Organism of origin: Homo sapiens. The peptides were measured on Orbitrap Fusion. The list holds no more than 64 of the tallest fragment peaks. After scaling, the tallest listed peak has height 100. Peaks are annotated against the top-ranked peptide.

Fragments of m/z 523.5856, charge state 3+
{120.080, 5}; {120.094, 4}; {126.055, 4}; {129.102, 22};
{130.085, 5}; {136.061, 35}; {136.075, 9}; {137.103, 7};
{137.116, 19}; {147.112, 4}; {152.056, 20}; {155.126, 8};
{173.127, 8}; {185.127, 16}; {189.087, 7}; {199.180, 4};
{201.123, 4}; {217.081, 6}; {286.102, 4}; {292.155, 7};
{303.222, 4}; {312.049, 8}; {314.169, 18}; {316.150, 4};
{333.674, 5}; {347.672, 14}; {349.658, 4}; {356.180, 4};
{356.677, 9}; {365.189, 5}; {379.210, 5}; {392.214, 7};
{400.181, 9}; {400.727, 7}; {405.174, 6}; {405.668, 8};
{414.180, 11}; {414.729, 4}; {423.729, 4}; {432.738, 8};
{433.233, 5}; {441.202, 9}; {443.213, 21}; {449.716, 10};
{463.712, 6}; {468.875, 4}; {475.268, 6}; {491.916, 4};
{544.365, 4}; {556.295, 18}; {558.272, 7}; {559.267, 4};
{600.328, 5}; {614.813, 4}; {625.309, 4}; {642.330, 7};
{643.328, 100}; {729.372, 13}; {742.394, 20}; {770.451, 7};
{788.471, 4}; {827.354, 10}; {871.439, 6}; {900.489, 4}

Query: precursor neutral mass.
(m/z − 1.00728) × 3 = 1567.735 Da.

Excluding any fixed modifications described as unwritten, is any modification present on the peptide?
Yes, the peptide carries a heavy SILAC label on R1, a heavy SILAC label on K2, phosphorylation on S3 and a heavy SILAC label on R13.

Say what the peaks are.
185.127	y1 +R(+10)
314.169	y2 +E
443.213	y3 +E
556.295	y4 +I
643.328	y5 +S
742.394	y6 +V
871.439	y7 +E
303.222	b2 +R(+10)K(+8)
349.658	b6²⁺
827.354	b7 +E
414.180	b7²⁺
463.712	b8²⁺ +V
625.309	y5-H2O
600.328	b6-H3PO4
729.372	b7-H3PO4
365.189	b7-H3PO4²⁺
405.174	b7-H2O²⁺
405.668	b7-NH3²⁺
414.729	b8-H3PO4²⁺
173.127	internal SI-CO
201.123	internal SI
316.150	internal EVS
400.181	internal GNEV

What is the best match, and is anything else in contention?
{"R(+10)K(+8)S(ph)GGNEVSIEER(+10)": "confident"}

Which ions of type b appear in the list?
b2, b6, b7 and b8.

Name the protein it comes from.
WD repeat-containing protein 43 (WDR43, Q15061), residues 429 to 441.

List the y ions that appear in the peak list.
y1, y2, y3, y4, y5, y6 and y7.

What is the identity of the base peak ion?
mz=643.328; ion=y5; description=the last 5 residues (SIEER), charge 1+